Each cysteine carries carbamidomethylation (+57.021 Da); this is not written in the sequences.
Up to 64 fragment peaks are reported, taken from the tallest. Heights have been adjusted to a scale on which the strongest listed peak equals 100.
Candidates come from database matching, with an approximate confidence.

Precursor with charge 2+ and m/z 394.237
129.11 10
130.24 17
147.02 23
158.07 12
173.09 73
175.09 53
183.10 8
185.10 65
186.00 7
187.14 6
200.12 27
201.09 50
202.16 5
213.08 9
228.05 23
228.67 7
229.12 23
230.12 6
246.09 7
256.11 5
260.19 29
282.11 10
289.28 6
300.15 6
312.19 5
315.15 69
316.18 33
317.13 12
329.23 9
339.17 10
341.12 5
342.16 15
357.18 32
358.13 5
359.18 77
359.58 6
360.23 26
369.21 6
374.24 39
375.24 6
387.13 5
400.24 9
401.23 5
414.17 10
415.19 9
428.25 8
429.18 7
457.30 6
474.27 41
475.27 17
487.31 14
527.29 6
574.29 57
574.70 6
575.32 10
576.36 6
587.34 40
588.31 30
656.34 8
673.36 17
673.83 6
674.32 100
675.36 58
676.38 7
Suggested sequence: ISIDIAR
Confidence: 0.99
Matched intensity: 47% | Cleavages seen: 6 of 6 | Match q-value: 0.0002 | Protein: Carboxyl-terminal-processing protease (Tery_2406, Q112F0) | Location: 271-277 | Species: Trichodesmium erythraeum | Stretches of unproven order: none
Fragment annotation: {"175.09": "y1", "246.09": "y2", "359.18": "y3", "474.27": "y4", "587.34": "y5", "674.32": "y6", "201.09": "b2", "429.18": "b4", "158.07": "y1-NH3", "228.05": "y2-H2O", "229.12": "y2-NH3", "341.12": "y3-H2O", "342.16": "y3-NH3", "457.30": "y4-NH3", "656.34": "y6-H2O", "183.10": "b2-H2O", "173.09": "a2", "475.27": "y4 isotope", "675.36": "y6 isotope"}

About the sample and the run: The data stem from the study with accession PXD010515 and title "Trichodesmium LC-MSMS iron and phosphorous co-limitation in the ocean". Material from Trichodesmium erythraeum IMS101 was analysed. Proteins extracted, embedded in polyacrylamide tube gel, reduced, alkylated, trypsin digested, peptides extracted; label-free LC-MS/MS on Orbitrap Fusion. Sample conditions: strain: IMS101. Digestion protease: trypsin. Mass spectrometer used: Orbitrap Fusion. MS2 resolution: low (0.5 m/z tolerance).